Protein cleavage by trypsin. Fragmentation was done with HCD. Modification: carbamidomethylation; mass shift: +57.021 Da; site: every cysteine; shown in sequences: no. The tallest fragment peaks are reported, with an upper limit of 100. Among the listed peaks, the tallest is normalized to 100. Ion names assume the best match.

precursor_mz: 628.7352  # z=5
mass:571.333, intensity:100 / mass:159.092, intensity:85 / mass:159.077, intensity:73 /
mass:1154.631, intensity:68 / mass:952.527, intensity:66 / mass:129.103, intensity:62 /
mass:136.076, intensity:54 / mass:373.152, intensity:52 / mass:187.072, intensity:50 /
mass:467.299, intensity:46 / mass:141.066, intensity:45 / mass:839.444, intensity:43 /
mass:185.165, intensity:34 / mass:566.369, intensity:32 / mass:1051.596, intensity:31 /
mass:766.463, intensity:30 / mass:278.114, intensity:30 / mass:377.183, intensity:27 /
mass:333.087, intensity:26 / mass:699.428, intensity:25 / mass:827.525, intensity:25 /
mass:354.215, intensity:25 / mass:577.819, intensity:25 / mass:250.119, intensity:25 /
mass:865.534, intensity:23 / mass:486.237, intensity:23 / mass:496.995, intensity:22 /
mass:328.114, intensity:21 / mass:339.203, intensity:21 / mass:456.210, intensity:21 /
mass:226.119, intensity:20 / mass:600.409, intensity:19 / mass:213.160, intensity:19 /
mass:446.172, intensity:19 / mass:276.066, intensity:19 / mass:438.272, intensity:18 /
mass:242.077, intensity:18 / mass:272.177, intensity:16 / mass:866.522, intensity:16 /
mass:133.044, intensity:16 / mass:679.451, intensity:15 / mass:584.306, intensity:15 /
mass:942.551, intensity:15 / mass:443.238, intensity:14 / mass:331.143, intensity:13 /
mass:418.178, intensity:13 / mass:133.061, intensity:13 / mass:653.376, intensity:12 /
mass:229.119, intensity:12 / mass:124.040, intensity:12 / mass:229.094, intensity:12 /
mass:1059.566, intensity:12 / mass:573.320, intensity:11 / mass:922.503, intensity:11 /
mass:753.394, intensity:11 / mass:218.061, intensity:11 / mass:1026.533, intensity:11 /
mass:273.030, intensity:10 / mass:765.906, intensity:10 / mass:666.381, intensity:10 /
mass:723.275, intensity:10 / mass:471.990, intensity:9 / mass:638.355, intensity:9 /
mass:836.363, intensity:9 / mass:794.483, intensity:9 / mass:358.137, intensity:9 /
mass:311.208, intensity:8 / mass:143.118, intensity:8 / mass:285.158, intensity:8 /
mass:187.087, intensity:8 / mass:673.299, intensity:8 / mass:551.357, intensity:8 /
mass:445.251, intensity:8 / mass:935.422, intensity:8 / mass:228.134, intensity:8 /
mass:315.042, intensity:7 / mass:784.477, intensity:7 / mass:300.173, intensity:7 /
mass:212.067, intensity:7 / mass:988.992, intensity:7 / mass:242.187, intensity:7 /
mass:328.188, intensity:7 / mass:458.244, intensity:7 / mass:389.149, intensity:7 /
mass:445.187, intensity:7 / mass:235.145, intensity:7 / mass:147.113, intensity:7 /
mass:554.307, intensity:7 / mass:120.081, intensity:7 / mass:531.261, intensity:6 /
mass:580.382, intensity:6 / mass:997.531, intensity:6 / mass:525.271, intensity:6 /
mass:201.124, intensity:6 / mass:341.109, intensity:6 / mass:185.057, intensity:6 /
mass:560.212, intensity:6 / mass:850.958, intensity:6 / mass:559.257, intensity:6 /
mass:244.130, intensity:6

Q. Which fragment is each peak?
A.
ion	m/z
y1 +K	147.113
y5	571.333
y6 +K	699.428
y7 +K	827.525
y8 +D	942.551
y10 +PD	1154.631
y10²⁺	577.819
y13²⁺ +NYV	765.906
y15²⁺ +GI	850.958
b2 +GE	187.072
b3 +W	373.152
b4 +I	486.237
b8	839.444
b9 +I	952.527
b10 +V	1051.596
y1-H2O	129.103
y5-NH3	554.307
a2	159.077
a4	458.244
internal PGA	226.119
internal GIN	285.158
internal PDD	328.114
internal VID	328.188
internal CGI	331.143
internal DCG	333.087
internal PGAI	339.203
internal KPGA	354.215
internal NYV	377.183
internal IDC	389.149
internal PGAIV	438.272
internal CGIN	445.187
internal IDCG	446.172
internal PDDK	456.210
internal PGAIVI	551.357
internal PDDKK	584.306
C(cam) immonium	133.044
Y immonium	136.076
W immonium	159.092

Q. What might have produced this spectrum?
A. GEWIKPGAIVIDCGINYVPDDKKPNGRK - 99%

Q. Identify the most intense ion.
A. The peak at m/z 571.333 comes from y5, that is, the last 5 residues (PNGRK), charge 1+.

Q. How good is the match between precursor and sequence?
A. theoretical_mz=628.7330; error=+3.6 ppm.

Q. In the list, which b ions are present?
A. b2, b3, b4, b8, b9 and b10.